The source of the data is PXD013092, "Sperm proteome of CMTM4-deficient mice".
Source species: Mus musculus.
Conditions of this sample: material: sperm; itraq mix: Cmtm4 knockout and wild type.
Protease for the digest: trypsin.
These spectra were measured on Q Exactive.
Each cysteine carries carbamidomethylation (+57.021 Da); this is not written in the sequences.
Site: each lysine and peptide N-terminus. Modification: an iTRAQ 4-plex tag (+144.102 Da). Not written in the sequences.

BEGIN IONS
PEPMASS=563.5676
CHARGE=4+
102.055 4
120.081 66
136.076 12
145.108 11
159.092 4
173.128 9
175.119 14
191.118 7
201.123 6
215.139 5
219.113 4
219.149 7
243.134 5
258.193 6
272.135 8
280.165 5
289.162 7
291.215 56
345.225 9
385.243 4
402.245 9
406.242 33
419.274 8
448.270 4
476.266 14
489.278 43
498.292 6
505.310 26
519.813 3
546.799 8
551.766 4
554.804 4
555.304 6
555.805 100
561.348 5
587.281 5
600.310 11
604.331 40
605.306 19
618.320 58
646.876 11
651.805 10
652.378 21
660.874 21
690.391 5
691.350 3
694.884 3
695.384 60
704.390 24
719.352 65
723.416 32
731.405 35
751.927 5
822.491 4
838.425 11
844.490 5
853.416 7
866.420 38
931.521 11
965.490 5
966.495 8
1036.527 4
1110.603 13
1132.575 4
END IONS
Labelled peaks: 175.119 (y1); 289.162 (y2); 402.245 (y3); 489.278 (y4); 618.320 (y5); 731.405 (y6); 844.490 (y7); 931.521 (y8); 258.193 (b1); 385.243 (b5^2); 498.292 (b7^2); 1110.603 (b8); 555.805 (b8^2); 604.331 (b9^2); 660.874 (b10^2); 704.390 (b11^2); 272.135 (y2-17); 600.310 (y5-18); 546.799 (b8-18^2); 695.384 (b11-18^2); 751.927 (b12-18^2); 173.128 (int LS-28); 201.123 (int LS); 215.139 (int LE-28); 243.134 (int LE); 102.055 (imm E); 145.108 (tag ion)
Candidate: ILNQRPEDPLSILESLNR (99%)
Theoretical neutral mass: 2250.2454 Da
Error: -1.8 ppm
Backbone bonds with an ion: 13 of 17
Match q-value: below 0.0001
Observed mass: 2250.241 Da